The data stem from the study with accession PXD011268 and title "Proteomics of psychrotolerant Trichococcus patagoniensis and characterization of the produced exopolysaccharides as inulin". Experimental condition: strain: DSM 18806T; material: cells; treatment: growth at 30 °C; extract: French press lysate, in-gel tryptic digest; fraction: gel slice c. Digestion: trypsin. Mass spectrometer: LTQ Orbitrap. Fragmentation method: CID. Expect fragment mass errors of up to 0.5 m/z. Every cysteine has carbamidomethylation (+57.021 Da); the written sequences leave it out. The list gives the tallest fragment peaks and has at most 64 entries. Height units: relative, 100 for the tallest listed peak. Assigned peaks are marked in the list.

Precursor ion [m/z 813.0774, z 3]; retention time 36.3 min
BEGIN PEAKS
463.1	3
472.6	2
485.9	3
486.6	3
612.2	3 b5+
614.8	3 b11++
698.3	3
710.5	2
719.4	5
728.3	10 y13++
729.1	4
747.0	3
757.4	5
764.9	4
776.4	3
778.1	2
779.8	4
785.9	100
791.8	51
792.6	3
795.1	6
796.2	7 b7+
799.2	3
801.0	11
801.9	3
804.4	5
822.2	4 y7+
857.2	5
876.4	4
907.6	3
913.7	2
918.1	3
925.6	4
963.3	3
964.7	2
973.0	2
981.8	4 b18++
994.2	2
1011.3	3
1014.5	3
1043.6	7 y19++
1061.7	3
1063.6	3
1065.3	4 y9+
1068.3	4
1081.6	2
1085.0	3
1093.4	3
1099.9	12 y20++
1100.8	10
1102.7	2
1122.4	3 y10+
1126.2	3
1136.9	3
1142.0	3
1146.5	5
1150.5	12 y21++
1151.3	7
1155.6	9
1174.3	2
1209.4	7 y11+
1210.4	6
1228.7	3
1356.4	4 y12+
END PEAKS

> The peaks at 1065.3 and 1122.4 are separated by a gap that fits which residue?
The two peaks differ by 57.1; this matches glycine (G), residue mass 57.0.

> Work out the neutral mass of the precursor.
It is 2436.210 Da, since (m/z − 1.00728) × 3 gives that value.

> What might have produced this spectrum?
#1 HTIIM(ox)LAEGVM(ox)SGNEFAEKLSK - very strong, 99%

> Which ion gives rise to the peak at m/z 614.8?
The signal at m/z 614.8 is annotated b11++: the first 11 residues (HTIIMLAEGVM), charge 2+.

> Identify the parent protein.
ATP-dependent 6-phosphofructokinase (pfkA, A0A2T5ILH8), residues 215 to 236.